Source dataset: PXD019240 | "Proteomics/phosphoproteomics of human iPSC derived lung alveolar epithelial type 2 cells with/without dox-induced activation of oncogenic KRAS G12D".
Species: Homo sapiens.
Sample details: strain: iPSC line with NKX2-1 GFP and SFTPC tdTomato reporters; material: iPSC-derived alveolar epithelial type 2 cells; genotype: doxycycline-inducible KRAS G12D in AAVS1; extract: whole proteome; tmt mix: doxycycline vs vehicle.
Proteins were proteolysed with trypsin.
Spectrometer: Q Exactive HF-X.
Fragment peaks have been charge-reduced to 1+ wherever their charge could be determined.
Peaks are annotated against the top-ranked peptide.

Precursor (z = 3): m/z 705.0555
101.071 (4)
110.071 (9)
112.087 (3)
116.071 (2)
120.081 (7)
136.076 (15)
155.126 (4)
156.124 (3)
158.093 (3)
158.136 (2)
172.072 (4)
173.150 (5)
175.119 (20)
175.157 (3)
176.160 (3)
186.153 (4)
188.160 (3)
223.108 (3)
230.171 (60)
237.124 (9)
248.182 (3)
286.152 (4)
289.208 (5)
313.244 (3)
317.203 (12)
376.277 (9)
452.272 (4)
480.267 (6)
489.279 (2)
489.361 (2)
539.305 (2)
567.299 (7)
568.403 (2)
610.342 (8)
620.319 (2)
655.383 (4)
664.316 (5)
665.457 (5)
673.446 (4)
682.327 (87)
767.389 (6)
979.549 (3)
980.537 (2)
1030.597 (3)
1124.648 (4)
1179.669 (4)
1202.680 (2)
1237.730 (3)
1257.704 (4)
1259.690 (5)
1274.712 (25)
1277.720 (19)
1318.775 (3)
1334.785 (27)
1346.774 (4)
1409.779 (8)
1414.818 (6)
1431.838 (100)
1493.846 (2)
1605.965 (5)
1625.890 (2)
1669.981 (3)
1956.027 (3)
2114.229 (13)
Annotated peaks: 175.12 is y1+ | 489.28 is y4+ | 620.32 is y5+ | 767.39 is y6+ | 1124.65 is y7+ | 1237.73 is y8+ | 1334.79 is y9+ | 1431.84 is y10+ | 317.20 is b1+ | 480.27 is b2+ | 567.30 is b3+ | 682.33 is b4+ | 1346.77 is b8+ | 1493.85 is b9+ | 158.09 is y1-NH3+ | 286.15 is y2-NH3+ | 1414.82 is y10-NH3+ | 664.32 is b4-H2O+ | 289.21 is a1+ | 452.27 is a2+ | 539.31 is a3+ | 1318.78 is a8+ | 568.40 is internal PLK[TMT6plex] | 665.46 is internal PPLK[TMT6plex] | 101.07 is immonium Q | 112.09 is immonium R-NH3 | 120.08 is immonium F | 136.08 is immonium Y | 230.17 is intact tag
Peptide: [TMT6plex]-SYSDPPLK[TMT6plex]FMSVQR, probability 99%
PTMs: a TMT 6/10/11-plex tag on the N-terminus and a TMT 6/10/11-plex tag on K8 | Elemental formula: C90[13C]8H155N21[15N]2O26S | Precursor mass error: +0.2 ppm | Bonds covered: 11 of 13 | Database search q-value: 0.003 | From protein: Heterogeneous nuclear ribonucleoprotein F (HNRNPF, P52597) | Organism: Homo sapiens | Measured neutral mass: 2112.145 Da